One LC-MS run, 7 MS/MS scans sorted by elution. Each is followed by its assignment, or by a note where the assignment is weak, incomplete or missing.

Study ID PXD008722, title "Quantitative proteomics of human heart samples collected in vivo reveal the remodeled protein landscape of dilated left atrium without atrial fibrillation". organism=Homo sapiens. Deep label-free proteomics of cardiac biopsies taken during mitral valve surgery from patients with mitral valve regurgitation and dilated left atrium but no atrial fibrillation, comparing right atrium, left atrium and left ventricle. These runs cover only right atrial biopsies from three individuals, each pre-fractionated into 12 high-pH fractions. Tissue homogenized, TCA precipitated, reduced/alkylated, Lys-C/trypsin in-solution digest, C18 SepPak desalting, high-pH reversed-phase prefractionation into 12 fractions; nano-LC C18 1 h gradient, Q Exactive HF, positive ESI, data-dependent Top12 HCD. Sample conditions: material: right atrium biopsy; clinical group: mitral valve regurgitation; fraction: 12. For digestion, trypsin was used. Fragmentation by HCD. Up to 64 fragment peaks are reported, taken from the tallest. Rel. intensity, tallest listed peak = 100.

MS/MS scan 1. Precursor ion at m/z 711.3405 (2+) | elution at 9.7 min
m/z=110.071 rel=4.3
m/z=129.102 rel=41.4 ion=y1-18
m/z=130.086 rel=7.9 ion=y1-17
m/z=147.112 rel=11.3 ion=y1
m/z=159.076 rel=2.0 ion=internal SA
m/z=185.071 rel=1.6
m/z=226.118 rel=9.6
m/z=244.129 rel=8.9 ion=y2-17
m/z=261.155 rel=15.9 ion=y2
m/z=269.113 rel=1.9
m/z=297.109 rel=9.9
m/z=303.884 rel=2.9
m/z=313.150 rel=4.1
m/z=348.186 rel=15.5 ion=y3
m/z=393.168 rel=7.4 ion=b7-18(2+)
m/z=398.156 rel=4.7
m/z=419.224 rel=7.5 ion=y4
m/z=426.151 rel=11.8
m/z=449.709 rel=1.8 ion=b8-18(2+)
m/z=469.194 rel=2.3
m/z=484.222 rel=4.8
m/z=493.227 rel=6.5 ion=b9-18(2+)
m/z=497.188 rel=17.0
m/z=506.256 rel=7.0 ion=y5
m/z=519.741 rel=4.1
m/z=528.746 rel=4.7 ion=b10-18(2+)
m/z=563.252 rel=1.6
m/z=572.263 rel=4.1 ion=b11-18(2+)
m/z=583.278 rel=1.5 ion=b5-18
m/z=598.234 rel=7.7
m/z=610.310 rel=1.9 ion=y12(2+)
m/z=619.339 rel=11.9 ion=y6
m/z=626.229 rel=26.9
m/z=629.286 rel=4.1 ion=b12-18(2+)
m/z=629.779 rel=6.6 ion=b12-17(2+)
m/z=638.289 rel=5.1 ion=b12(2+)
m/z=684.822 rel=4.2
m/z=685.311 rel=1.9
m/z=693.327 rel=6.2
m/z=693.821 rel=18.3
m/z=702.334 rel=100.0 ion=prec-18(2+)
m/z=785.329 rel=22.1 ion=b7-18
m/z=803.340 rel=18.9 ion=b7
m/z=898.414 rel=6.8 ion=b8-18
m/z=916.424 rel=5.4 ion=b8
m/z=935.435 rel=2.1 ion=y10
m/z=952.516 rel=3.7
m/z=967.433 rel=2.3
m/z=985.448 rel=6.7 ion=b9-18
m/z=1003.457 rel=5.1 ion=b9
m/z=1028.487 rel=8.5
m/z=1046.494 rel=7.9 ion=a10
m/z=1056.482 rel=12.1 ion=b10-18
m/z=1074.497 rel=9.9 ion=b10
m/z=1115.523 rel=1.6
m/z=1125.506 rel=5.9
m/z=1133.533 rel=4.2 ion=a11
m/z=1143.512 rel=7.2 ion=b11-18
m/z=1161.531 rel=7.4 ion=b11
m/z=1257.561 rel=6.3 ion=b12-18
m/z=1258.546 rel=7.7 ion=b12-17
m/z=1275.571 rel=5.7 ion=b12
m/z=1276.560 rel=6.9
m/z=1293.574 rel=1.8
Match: W(ox)QRGGSDISASNK
How sure: good, 85%
Elemental formula: C58H92N20O22
Error: -2.1 ppm
Organism: Homo sapiens
Observed mass: 1420.666 Da

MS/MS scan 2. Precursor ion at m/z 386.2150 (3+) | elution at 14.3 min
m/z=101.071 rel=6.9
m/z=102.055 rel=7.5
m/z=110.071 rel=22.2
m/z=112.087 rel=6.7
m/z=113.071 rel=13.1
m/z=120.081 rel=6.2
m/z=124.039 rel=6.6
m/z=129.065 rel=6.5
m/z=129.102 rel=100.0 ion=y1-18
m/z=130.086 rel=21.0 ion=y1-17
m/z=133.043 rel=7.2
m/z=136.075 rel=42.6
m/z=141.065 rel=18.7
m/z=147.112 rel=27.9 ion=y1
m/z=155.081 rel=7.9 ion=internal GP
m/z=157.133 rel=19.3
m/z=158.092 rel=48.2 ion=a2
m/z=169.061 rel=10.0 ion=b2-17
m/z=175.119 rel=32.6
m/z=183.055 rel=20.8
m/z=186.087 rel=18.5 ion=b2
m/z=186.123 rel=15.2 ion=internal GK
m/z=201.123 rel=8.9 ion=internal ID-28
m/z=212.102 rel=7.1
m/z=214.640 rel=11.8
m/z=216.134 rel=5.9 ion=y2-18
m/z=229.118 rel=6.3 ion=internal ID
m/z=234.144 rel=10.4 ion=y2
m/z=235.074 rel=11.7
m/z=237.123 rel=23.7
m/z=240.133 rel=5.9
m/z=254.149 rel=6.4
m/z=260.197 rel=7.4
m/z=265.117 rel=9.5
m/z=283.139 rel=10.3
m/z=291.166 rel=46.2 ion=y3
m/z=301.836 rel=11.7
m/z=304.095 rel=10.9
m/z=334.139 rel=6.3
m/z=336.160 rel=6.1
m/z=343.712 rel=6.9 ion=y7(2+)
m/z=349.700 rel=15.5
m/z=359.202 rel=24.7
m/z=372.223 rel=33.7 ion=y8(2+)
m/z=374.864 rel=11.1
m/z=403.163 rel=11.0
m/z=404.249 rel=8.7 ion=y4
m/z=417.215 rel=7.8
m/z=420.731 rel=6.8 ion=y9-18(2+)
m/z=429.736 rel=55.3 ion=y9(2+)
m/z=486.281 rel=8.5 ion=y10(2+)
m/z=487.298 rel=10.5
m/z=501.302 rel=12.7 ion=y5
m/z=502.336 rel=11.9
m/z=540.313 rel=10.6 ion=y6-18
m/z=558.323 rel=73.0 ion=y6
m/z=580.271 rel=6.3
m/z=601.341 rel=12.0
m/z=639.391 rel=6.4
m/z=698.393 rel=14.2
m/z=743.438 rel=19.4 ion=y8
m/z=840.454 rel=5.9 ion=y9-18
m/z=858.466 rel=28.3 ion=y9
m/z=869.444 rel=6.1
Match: NAIDGKGPIGSK
How sure: firm, 99%
Elemental formula: C49H85N15O17
Error: -1.4 ppm
Organism: Homo sapiens
Observed mass: 1155.623 Da
Specificity: one end was not made by the enzyme

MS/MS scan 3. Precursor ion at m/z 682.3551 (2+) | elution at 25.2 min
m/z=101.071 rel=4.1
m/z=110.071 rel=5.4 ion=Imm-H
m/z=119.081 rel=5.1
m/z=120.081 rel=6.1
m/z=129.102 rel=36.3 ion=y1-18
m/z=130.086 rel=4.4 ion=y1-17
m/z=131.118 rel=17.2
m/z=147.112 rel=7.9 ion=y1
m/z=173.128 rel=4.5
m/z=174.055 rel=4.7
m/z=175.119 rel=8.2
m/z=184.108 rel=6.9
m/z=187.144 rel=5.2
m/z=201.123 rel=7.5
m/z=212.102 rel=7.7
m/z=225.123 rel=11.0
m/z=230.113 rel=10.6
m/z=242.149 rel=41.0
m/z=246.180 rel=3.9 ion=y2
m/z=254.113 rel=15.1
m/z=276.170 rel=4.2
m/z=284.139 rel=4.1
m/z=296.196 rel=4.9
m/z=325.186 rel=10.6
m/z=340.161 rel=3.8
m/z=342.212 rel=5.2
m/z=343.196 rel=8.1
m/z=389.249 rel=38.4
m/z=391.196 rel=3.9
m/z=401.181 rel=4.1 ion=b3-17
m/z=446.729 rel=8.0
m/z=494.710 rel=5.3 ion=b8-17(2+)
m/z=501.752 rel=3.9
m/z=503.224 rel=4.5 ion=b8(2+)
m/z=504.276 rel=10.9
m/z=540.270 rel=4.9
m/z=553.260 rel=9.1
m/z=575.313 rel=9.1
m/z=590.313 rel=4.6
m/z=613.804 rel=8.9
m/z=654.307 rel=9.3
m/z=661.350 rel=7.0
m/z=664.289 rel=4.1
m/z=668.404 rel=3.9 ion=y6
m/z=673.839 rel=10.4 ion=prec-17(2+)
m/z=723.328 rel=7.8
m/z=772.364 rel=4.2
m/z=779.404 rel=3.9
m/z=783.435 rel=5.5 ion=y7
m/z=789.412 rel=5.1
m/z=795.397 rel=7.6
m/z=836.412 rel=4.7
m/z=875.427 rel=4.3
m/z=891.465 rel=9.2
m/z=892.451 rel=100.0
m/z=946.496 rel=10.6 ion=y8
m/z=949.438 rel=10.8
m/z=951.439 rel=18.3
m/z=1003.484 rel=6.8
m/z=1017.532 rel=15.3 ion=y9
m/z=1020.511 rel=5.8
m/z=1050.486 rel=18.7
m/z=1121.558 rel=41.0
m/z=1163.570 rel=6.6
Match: W(diox)KAYDATHLVK
How sure: tentative, 40%
Observed mass: 1362.696 Da

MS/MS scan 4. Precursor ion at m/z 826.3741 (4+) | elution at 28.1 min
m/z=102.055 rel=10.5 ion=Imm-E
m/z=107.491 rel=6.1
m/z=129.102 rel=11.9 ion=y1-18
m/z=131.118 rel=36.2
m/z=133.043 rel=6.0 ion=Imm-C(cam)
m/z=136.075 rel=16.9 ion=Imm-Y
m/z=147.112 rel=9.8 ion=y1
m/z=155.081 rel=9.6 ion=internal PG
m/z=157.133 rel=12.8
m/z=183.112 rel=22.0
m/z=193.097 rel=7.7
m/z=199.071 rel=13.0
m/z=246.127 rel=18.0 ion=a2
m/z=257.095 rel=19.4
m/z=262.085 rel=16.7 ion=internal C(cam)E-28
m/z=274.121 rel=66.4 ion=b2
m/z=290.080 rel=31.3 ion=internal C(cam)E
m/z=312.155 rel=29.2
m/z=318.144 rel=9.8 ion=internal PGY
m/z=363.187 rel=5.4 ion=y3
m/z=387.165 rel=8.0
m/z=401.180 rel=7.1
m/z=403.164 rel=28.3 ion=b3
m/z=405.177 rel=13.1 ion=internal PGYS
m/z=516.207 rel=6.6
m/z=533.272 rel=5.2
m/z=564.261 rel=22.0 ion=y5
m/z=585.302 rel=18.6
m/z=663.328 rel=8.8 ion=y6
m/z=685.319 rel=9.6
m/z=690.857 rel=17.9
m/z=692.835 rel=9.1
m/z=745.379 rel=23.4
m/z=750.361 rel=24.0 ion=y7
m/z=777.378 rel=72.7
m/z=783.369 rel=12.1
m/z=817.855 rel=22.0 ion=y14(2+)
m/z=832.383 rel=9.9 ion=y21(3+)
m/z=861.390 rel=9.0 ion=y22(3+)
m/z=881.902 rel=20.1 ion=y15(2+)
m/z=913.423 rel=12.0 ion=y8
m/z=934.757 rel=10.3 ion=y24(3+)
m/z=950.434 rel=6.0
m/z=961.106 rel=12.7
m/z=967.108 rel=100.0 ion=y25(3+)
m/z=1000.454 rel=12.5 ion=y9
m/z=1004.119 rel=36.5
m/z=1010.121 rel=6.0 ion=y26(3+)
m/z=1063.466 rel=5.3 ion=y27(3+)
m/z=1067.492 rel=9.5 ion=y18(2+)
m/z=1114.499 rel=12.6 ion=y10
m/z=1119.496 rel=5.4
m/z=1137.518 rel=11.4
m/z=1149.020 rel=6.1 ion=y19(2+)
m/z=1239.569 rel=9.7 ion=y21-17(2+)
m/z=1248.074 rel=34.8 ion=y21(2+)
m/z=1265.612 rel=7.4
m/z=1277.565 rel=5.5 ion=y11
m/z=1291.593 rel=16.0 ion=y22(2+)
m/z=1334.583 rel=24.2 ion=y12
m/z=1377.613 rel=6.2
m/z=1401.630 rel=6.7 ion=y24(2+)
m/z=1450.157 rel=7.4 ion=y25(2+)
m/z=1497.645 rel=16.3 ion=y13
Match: IC(cam)EPGYSPTYKQDKHYGYNSYSVSNSEK isolated at M+1
How sure: firm, 99%
Elemental formula: C145H209N37O50S
Organism: Homo sapiens
Observed mass: 3301.467 Da (M+1 peak)

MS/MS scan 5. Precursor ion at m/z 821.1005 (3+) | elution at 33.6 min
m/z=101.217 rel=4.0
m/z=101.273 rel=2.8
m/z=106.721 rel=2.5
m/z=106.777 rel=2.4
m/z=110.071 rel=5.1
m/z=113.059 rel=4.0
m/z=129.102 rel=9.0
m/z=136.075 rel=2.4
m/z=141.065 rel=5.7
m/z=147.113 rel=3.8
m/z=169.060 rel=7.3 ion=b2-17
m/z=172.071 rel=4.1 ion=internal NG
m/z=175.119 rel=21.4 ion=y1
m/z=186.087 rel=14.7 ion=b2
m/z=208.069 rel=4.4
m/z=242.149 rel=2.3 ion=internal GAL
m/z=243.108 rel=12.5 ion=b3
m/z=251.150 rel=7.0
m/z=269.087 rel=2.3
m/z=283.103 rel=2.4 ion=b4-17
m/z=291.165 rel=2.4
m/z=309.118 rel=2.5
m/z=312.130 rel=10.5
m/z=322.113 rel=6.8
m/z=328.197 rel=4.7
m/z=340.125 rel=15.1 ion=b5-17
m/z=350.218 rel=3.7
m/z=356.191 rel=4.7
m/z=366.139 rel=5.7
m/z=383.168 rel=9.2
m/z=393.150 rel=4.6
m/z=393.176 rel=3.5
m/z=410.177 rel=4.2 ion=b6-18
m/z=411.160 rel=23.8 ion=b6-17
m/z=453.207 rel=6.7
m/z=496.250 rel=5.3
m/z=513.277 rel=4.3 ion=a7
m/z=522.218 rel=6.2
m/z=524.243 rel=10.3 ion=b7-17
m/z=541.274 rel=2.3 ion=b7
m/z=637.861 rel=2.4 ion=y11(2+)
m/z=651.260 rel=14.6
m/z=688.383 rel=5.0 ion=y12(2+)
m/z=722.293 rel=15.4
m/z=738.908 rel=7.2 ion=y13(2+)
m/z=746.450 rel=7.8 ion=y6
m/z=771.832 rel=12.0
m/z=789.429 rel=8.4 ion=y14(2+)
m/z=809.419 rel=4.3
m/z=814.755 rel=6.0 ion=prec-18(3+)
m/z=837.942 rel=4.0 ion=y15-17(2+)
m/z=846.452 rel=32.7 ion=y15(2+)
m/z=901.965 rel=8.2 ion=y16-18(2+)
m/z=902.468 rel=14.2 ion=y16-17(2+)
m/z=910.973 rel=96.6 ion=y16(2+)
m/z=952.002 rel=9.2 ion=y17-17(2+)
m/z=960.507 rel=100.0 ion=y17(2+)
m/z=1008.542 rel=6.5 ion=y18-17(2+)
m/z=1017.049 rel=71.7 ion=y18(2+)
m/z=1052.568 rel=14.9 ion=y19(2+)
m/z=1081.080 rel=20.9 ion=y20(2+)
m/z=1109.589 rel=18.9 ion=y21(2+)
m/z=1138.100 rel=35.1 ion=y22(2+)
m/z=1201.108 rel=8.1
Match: ANGGGALVENTTTGISRDTQTLKR isolated at M+1
How sure: firm, 99%
Elemental formula: C100H174N34O38
Organism: Homo sapiens
Observed mass: 2460.280 Da (M+1 peak)

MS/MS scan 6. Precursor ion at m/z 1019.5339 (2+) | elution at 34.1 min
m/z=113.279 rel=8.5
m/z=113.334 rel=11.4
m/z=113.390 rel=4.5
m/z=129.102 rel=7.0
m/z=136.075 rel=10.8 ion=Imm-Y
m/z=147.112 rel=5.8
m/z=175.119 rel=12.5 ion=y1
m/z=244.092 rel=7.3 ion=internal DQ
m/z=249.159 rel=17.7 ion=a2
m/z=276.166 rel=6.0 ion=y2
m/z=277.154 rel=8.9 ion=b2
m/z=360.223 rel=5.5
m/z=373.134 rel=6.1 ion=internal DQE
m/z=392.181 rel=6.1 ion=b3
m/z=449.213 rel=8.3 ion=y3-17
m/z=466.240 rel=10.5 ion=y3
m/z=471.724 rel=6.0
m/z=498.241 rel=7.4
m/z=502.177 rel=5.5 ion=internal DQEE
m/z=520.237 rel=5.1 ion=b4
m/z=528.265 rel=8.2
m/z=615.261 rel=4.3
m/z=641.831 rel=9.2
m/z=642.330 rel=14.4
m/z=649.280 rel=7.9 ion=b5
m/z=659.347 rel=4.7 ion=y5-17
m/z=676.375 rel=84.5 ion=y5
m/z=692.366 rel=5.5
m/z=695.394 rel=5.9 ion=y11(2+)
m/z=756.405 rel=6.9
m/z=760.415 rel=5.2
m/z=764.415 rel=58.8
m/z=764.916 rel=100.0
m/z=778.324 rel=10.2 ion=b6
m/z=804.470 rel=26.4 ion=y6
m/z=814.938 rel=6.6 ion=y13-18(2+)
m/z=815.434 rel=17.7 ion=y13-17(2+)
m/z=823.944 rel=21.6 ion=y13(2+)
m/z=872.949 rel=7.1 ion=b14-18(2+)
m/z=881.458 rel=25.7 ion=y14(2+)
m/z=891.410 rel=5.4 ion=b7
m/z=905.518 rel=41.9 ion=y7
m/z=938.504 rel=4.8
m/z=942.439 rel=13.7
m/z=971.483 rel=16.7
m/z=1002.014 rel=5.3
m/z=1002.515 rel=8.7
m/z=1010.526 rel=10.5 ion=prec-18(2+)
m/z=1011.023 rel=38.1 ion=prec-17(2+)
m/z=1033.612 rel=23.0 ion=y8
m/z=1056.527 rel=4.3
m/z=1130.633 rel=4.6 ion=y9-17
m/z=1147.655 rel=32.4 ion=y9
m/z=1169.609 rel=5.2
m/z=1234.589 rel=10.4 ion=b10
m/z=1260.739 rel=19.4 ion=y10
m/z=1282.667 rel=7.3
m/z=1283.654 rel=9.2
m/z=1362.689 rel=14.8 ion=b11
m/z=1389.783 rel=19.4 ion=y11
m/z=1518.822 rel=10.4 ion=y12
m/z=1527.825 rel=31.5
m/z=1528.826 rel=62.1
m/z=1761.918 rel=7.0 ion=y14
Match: YIDQEELNKTKPIW(kyn)TR
How sure: good, 90%
Elemental formula: C91H144N24O29
Error: +0.1 ppm
Observed mass: 2037.053 Da

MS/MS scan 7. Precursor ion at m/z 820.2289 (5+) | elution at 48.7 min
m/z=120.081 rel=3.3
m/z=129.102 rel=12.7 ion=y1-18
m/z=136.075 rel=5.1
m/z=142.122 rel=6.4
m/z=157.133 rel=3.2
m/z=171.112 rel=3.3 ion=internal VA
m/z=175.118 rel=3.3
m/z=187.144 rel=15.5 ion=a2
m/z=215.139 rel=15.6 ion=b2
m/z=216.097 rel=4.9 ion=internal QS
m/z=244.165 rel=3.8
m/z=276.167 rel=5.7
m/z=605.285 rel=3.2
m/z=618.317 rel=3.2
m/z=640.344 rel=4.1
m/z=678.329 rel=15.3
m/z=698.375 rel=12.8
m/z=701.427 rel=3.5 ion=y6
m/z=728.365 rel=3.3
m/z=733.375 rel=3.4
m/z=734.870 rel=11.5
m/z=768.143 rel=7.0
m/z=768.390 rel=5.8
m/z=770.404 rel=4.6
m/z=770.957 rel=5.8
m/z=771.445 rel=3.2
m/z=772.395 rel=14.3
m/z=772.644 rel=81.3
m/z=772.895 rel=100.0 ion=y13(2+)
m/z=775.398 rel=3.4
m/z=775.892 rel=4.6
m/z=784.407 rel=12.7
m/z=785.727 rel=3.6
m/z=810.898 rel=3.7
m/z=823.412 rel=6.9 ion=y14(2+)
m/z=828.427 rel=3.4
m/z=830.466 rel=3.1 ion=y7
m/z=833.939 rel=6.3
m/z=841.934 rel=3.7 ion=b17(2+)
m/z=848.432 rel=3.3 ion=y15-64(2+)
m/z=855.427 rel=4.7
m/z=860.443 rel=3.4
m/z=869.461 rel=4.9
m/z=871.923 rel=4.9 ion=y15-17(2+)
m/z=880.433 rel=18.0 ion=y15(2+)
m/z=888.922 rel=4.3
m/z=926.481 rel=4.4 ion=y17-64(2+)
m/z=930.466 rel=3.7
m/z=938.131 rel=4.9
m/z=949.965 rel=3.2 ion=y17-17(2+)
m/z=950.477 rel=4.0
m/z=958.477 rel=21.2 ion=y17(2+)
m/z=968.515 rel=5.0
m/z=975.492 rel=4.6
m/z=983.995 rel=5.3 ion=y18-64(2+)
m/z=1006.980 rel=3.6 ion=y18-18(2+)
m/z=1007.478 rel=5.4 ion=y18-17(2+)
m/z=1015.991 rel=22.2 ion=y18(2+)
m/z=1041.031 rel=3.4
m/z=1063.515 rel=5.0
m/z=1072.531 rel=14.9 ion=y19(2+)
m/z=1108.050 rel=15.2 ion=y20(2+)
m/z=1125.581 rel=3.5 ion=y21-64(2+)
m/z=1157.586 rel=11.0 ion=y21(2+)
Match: ITPGSKAAQSQLSQGDLVVAIDGVNTDTM(ox)THLEAQNKIK isolated at M+2
How sure: good, 85%
Elemental formula: C173H292N50O62S
Organism: Homo sapiens
Observed mass: 4096.108 Da (M+2 peak)